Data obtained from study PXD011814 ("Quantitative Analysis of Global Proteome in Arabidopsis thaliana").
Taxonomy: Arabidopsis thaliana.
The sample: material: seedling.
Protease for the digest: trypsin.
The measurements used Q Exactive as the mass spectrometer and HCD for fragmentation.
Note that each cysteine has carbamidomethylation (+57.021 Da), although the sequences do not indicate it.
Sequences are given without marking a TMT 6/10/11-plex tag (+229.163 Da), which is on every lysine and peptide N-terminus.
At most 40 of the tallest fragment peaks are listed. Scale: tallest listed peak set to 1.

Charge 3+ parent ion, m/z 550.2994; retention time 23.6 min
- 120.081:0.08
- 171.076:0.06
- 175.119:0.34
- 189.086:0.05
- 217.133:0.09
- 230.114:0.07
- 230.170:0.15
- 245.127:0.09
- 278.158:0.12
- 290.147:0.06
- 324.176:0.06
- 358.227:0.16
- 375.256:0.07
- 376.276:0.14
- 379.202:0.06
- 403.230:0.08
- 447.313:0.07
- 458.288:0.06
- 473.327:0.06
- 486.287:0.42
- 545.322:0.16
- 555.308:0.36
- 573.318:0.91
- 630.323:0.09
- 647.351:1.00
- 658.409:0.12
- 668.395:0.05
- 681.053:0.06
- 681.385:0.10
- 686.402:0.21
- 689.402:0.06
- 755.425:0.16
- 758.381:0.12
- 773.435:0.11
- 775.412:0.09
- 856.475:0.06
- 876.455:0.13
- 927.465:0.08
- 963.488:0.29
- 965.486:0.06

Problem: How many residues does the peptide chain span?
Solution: It has 13 residues.

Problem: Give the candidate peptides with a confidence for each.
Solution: GAQSISTQPFLDR
Est. probability: 0.99

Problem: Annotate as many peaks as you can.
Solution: y1 = 175.119; y2 = 290.147; y3 = 403.230; y5 = 647.351; y5²⁺ = 324.176; y6 = 775.412; y7 = 876.455; y8 = 963.488; b2 = 358.227; b3 = 486.287; b4 = 573.318; b5 = 686.402; b6 = 773.435; y5-NH3 = 630.323; y6-NH3 = 758.381; y6-H2O²⁺ = 379.202; b4-H2O = 555.308; b5-H2O = 668.395; b6-H2O = 755.425; b7-H2O = 856.475; a3 = 458.288; a4 = 545.322; a5 = 658.409; int. ST-H2O = 171.076; int. ST = 189.086; int. PF-CO = 217.133; int. TQ = 230.114; int. PF = 245.127; immonium F = 120.081; tag ion = 230.170

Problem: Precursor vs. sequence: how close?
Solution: From the calculated m/z, 550.3001, an error of -1.2 ppm follows.

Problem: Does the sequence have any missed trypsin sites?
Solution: None present.

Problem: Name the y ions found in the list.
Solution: y1, y2, y3, y5, y6, y7 and y8.

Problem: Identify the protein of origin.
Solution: BAHD acyltransferase DCR (DCR, Q9FF86), residues 189 to 201; number of other genes with the same peptide: 3.